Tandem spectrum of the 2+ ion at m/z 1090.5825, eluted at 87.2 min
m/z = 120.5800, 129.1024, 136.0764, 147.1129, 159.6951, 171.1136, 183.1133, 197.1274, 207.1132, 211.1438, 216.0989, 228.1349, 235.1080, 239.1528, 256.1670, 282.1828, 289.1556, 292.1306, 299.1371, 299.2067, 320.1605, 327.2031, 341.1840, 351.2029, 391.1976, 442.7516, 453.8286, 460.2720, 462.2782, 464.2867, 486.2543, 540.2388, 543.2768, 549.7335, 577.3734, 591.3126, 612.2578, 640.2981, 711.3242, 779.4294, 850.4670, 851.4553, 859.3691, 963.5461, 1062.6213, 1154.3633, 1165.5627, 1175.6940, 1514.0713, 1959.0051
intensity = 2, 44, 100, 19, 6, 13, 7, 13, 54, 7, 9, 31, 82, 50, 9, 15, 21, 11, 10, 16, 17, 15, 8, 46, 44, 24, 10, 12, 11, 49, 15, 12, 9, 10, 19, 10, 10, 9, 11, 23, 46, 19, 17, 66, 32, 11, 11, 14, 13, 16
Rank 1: YAVGVANGSDALVIASDILGFK - 99%
PTMs: none
Calculated monoisotopic mass: 2179.1525 Da
Fragment annotation:
| m/z | ion |
|---|---|
| 147.11 | y1 |
| 351.20 | y3 |
| 464.29 | y4 |
| 577.37 | y5 |
| 779.43 | y7 |
| 850.47 | y8 |
| 963.55 | y9 |
| 1062.62 | y10 |
| 1175.69 | y11 |
| 235.11 | b2 |
| 391.20 | b4 |
| 129.10 | y1-18 |
| 207.11 | a2 |
| 171.11 | internal AV |
| 228.13 | internal AVG |
| 256.17 | internal VGV |
| 327.20 | internal AVGV |
| 136.08 | imm Y |

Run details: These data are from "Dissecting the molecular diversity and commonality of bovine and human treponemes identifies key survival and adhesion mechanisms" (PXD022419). The sample: material: cell pellet. The protein sample was treated with trypsin for digestion. Recorded on Q Exactive.